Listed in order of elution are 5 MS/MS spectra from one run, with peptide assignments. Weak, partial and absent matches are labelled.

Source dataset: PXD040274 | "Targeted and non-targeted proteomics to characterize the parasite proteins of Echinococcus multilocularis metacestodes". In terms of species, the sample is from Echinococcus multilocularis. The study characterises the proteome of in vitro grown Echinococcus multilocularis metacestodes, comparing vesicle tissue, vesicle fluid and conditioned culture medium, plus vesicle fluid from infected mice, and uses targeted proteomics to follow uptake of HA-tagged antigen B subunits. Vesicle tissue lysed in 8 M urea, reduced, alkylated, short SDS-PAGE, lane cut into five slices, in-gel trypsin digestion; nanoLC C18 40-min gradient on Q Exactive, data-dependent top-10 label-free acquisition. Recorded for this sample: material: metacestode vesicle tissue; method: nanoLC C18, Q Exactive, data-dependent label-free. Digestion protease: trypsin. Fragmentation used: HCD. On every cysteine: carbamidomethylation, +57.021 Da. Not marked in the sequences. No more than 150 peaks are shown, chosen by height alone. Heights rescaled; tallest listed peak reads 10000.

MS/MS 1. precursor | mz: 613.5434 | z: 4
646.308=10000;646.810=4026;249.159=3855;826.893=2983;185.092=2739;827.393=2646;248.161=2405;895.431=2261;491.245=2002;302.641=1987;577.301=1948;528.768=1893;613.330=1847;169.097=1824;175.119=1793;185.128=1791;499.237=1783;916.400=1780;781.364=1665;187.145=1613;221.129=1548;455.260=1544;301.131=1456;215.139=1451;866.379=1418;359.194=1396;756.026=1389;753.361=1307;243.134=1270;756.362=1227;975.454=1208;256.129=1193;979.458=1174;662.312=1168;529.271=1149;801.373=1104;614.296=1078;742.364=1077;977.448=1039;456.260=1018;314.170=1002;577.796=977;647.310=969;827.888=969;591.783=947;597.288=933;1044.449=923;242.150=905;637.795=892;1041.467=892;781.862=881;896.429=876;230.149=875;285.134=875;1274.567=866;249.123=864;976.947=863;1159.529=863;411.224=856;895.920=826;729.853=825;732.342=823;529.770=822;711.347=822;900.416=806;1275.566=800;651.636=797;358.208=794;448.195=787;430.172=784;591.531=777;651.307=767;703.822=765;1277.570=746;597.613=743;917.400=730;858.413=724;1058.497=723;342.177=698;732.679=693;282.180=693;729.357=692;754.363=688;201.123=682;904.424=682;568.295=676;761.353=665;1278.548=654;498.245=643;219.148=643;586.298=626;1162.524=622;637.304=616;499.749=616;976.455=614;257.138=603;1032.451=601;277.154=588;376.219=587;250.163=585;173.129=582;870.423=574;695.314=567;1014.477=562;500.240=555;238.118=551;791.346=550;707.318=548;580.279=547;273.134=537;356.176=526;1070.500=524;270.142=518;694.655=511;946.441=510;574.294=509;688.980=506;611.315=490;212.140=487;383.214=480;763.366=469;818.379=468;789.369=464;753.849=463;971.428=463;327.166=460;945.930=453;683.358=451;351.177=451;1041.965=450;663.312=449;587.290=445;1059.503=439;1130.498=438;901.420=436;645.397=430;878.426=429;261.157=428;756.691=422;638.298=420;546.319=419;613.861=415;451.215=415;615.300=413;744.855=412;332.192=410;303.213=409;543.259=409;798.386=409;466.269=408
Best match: SPALEYHFVDIRDEATDDQTK with an M+1 precursor
Certainty: 99%
Theoretical neutral mass: 2449.1397 Da
Backbone bonds with an ion: 14 of 20
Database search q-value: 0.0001
Ion assignments:
  185.092 b2
  230.149 y2-H2O
  238.118 b3-H2O
  248.161 y2
  256.129 b3
  282.180 PAL internal
  314.170 ALE internal
  358.208 y3-H2O
  359.194 y3-NH3
  376.219 y3
  411.224 PALE internal
  430.172 EYH internal
  448.195 YHF internal
  491.245 y4
  543.259 LEYH internal
  580.279 b10²⁺
  591.531 y20⁴⁺
  591.783 y20⁴⁺ iso1
  597.288 y15³⁺
  637.304 y11-H2O²⁺
  637.795 y11-NH3²⁺
  638.298 y11-NH3²⁺ iso1
  646.308 y11²⁺
  646.810 y11²⁺ iso1
  647.310 y11²⁺ iso2
  694.655 y17³⁺
  695.314 y12-NH3²⁺
  703.822 y12²⁺
  707.318 y6
  711.347 PALEYH internal
  732.342 y18³⁺
  732.679 y18³⁺ iso1
  744.855 y13-NH3²⁺
  753.361 y13²⁺
  756.026 y19³⁺
  756.362 y19³⁺ iso1
  756.691 y19³⁺ iso2
  763.366 b13-H2O²⁺
  798.386 b7
  818.379 y14-NH3²⁺
  826.893 y14²⁺
  827.393 y14²⁺ iso1
  827.888 y14²⁺ iso2
  895.431 y15²⁺
  976.947 y16²⁺
  977.448 y16²⁺ iso1
  1032.451 y17-H2O²⁺
  1041.467 y17²⁺
  1041.965 y17²⁺ iso1
  1159.529 b10
  1274.567 y11-NH3
  1275.566 y11-NH3 iso1

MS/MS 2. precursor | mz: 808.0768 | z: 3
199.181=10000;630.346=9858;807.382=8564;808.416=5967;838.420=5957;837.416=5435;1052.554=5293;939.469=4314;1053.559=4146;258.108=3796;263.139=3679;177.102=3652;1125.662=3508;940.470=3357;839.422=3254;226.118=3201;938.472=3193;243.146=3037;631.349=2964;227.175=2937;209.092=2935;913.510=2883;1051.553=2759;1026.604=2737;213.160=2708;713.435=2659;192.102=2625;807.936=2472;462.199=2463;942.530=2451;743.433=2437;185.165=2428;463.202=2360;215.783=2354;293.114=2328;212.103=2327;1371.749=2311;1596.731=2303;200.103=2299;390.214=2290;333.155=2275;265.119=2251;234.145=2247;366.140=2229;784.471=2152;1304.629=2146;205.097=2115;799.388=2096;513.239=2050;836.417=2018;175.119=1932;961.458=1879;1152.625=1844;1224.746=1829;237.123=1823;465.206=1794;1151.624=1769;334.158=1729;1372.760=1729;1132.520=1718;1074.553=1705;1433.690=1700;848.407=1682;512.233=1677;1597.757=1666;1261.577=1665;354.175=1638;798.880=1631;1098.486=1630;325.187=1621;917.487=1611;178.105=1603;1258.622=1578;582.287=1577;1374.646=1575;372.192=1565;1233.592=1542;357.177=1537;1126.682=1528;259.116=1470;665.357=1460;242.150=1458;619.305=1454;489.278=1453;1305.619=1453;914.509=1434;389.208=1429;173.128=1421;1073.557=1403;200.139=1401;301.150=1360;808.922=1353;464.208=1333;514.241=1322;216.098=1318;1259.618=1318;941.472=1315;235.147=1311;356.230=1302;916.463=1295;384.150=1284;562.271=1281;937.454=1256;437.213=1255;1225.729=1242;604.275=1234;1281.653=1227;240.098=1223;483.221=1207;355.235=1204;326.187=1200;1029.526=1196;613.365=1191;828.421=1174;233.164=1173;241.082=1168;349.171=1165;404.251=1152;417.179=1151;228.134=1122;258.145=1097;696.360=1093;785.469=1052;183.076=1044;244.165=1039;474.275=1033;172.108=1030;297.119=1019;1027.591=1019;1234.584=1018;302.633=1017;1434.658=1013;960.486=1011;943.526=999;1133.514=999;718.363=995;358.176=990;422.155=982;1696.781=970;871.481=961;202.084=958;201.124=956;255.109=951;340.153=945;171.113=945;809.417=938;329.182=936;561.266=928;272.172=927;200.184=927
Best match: LIQANSVVYEACMAQLPEKEK with an M+1 precursor
Certainty: 95%
Theoretical neutral mass: 2420.2080 Da
Backbone bonds with an ion: 13 of 20
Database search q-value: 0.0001
Ion assignments:
  199.181 a2
  200.184 a2 iso1
  227.175 b2
  258.145 y2-H2O
  355.235 b3
  404.251 y3
  630.346 y5
  631.349 y5 iso1
  743.433 y6
  798.880 y13²⁺
  799.388 y13²⁺ iso1
  848.407 y14²⁺
  871.481 y7
  942.530 y8
  943.526 y8 iso1
  1073.557 y9
  1074.553 y9 iso1
  1233.592 y10
  1304.629 y11
  1433.690 y12
  1596.731 y13

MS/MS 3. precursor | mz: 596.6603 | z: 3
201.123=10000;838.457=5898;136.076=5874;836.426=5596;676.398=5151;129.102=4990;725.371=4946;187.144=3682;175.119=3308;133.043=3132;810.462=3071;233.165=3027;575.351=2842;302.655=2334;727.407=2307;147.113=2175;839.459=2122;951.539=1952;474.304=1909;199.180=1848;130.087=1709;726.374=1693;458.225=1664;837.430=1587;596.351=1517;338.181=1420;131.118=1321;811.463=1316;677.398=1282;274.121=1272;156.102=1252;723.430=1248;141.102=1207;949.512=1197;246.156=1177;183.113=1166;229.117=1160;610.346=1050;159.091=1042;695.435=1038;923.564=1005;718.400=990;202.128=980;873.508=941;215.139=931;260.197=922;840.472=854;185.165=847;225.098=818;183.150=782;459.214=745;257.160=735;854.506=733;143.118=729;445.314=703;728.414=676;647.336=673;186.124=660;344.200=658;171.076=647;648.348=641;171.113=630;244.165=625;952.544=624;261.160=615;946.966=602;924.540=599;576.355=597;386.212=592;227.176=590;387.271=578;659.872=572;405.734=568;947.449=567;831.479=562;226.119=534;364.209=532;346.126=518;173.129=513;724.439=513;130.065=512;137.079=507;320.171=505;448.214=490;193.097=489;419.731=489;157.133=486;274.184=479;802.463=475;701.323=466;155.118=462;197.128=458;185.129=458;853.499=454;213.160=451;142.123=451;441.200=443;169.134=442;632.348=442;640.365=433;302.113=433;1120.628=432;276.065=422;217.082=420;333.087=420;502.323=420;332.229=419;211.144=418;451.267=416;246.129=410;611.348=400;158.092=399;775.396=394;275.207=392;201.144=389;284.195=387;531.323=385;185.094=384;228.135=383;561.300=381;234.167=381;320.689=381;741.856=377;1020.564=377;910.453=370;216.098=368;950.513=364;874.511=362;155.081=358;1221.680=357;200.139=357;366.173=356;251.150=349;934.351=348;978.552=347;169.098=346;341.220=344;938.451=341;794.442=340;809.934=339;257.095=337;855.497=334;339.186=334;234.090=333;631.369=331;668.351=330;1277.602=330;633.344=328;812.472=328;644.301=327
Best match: DWRPIGILCTTSIVR with an M+1 precursor
Certainty: 99%
Theoretical neutral mass: 1785.9560 Da
Backbone bonds with an ion: 11 of 14
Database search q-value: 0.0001
Ion assignments:
  133.043 C(cam) immonium
  158.092 y1-NH3
  159.091 W immonium
  175.119 y1
  257.160 y2-NH3
  274.121 a2
  274.184 y2
  284.195 IGI internal
  302.113 b2
  387.271 y3
  419.731 b7²⁺
  474.304 y4
  575.351 y5
  576.355 y5 iso1
  668.351 b5
  676.398 y6
  677.398 y6 iso1
  725.371 b6
  726.374 b6 iso1
  810.462 a7
  811.463 a7 iso1
  812.472 a7 iso2
  836.426 y7
  837.430 y7 iso1
  838.457 b7
  839.459 b7 iso1
  949.512 y8
  950.513 y8 iso1
  951.539 b8
  952.544 b8 iso1

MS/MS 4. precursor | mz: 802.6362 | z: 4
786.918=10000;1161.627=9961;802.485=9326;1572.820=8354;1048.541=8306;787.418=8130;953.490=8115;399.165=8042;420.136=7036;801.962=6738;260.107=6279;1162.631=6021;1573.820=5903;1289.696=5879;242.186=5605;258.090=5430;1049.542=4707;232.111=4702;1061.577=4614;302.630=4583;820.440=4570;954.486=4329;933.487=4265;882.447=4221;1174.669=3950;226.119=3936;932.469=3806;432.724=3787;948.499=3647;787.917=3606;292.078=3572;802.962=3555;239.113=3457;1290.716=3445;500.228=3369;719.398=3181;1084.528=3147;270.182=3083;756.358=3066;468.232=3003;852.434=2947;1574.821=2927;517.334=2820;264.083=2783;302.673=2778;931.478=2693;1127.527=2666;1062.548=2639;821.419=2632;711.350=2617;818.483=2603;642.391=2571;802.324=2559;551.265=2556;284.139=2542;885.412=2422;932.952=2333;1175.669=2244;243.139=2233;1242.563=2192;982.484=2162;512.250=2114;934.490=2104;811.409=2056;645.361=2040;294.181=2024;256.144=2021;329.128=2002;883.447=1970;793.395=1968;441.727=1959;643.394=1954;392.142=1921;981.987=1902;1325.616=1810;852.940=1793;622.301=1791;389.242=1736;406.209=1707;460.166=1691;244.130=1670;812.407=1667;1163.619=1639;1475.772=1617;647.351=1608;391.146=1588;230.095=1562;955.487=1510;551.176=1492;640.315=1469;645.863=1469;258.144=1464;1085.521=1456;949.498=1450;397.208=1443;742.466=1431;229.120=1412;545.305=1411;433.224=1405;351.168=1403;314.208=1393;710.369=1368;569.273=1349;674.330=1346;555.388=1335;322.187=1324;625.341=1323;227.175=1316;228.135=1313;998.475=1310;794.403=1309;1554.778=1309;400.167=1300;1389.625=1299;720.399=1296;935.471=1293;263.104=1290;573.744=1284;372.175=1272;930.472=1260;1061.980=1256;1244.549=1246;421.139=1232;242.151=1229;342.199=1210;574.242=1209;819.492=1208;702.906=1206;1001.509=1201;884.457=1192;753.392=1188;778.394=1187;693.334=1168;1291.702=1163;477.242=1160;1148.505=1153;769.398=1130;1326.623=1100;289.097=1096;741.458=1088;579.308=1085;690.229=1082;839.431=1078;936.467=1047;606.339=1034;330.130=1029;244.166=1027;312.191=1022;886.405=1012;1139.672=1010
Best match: NKPCPLTAAMCVCMPWDLLQTSDKLEK with an M+1 precursor
Certainty: 99%
Theoretical neutral mass: 3205.5102 Da
Backbone bonds with an ion: 19 of 26
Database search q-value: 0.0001
Ion assignments:
  226.119 b2-NH3
  244.130 TAA internal
  258.144 y2-H2O
  294.181 PLT-H2O internal
  312.191 PLT internal
  322.187 b3-H2O
  389.242 y3
  391.146 MCV internal
  397.208 b7-H2O²⁺
  399.165 PWD internal
  400.167 PWD internal iso1
  406.209 b7²⁺
  420.136 CVC internal
  421.139 CVC internal iso1
  432.724 b8-H2O²⁺
  433.224 b8-H2O²⁺ iso1
  441.727 b8²⁺
  477.242 b9²⁺
  500.228 b4
  512.250 PWDL internal
  517.334 y4
  551.176 MCVC internal
  569.273 PCPLT internal
  640.315 PCPLTA internal
  645.361 y11²⁺
  645.863 y11²⁺ iso1
  693.334 b6-NH3
  710.369 b6
  719.398 y6
  720.399 y6 iso1
  753.392 PWDLLQ internal
  778.394 y13-NH3²⁺
  786.918 y13²⁺
  787.418 y13²⁺ iso1
  787.917 y13²⁺ iso2
  793.395 b7-H2O
  794.403 b7-H2O iso1
  811.409 b7
  812.407 b7 iso1
  820.440 y7
  852.434 y14²⁺
  852.940 y14²⁺ iso1
  882.447 b8
  883.447 b8 iso1
  884.457 b8 iso2
  930.472 y8-H2O
  931.478 y8-NH3
  932.469 y15²⁺
  935.471 b9-H2O
  936.467 b9-H2O iso1
  948.499 y8
  949.498 y8 iso1
  953.490 b9
  954.486 b9 iso1
  955.487 b9 iso2
  981.987 y16²⁺
  982.484 y16²⁺ iso1
  1061.577 y9
  1084.528 b10
  1085.521 b10 iso1
  1127.527 y18²⁺
  1174.669 y10
  1175.669 y10 iso1
  1244.549 b11
  1289.696 y11
  1325.616 b12-H2O
  1326.623 b12-H2O iso1
  1475.772 y12
  1572.820 y13
  1573.820 y13 iso1
  1574.821 y13 iso2

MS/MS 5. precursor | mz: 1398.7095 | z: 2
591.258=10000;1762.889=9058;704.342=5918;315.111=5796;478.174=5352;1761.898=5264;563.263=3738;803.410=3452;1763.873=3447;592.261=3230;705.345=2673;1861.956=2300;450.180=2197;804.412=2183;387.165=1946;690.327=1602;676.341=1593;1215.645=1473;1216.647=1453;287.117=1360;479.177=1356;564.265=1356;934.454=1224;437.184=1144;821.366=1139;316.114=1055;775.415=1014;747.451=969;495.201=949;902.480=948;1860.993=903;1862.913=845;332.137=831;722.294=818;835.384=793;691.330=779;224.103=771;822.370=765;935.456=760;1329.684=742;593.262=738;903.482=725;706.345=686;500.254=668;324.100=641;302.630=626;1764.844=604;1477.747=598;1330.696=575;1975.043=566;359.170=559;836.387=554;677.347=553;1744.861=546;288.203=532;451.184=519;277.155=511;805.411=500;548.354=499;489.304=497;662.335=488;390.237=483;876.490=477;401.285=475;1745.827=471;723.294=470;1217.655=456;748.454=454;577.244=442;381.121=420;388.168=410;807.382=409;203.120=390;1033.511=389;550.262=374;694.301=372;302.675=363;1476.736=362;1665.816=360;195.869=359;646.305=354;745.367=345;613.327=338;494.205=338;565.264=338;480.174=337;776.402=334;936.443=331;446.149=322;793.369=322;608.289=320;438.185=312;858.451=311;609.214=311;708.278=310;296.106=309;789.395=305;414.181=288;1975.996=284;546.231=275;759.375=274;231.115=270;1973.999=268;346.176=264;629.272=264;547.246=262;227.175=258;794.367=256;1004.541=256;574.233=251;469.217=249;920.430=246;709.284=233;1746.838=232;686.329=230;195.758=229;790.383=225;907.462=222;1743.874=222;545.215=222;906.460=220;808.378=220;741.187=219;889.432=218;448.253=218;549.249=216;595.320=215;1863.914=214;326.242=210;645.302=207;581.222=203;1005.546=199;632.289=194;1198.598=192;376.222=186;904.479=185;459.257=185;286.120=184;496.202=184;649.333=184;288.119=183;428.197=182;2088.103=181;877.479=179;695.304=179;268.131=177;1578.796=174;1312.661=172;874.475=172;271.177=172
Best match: VMPGCYLIVPSTFNPNQEAQFIIR with an M+2 precursor
Certainty: 65%
Alternative assignments: VMPGCYLIVPSTFN[+0.9840]PNQEAQFIIR with an M+1 precursor (30%)
The 1 Da shift has two readings: isotope or deamidation.
Ion assignments (top candidate):
  203.120 a2
  231.115 b2
  271.177 y2-NH3
  288.203 y2
  401.285 y3
  545.215 b5
  548.354 y4
  708.278 b6
  709.284 b6 iso1
  747.451 y6
  748.454 y6 iso1
  789.395 y13²⁺
  793.369 a7
  794.367 a7 iso1
  821.366 b7
  822.370 b7 iso1
  876.490 y7
  906.460 a8
  907.462 a8 iso1
  934.454 b8
  935.456 b8 iso1
  1004.541 y8
  1005.546 y8 iso1
  1033.511 b9
  1198.598 y10-NH3
  1215.645 y10
  1216.647 y10 iso1
  1217.655 y10 iso2
  1312.661 y11-NH3
  1329.684 y11
  1330.696 y11 iso1
  1476.736 y12
  1477.747 y12 iso1
  1743.874 y15-H2O
  1744.861 y15-NH3
  1761.898 y15
  1762.889 y15 iso1
  1860.993 y16
  1973.999 y17